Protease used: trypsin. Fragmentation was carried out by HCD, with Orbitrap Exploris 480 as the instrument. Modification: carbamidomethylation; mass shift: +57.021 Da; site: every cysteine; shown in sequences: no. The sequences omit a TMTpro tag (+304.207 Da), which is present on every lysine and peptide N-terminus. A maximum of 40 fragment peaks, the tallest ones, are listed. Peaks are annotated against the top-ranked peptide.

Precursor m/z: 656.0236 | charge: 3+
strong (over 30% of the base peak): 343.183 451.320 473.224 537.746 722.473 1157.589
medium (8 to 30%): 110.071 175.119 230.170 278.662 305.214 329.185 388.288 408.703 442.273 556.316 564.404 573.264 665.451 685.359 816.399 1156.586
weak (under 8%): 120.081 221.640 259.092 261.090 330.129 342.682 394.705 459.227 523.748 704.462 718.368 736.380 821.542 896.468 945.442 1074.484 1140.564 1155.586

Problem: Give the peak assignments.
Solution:
* 343.183 = b3++
* 451.320 = y1+
* 473.224 = b5++
* 537.746 = b6++
* 722.473 = y4+
* 408.703 = b4++
* 278.662 = b2++
* 685.359 = b3+
* 442.273 = b1+
* 564.404 = y2+
* 110.071 = H immonium
* 305.214 = whole tag
* 573.264 = b7++
* 816.399 = b4+
* 665.451 = y3+
* 556.316 = b2+
* 704.462 = y4-H2O+
* 945.442 = b5+
* 259.092 = int. EE
* 221.640 = b1++
* 821.542 = y5+
* 1074.484 = b6+
* 261.090 = int. EM
* 330.129 = int. EEA

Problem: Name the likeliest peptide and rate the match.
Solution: HNEMEEAVGTIK 99%

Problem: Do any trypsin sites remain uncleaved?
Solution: Zero.

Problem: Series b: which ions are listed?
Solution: b1, b2, b3, b4, b5, b6 and b7.

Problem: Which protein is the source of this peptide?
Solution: Serine/threonine-protein kinase MRCK beta (CDC42BPB, Q9Y5S2), residues 748 to 759.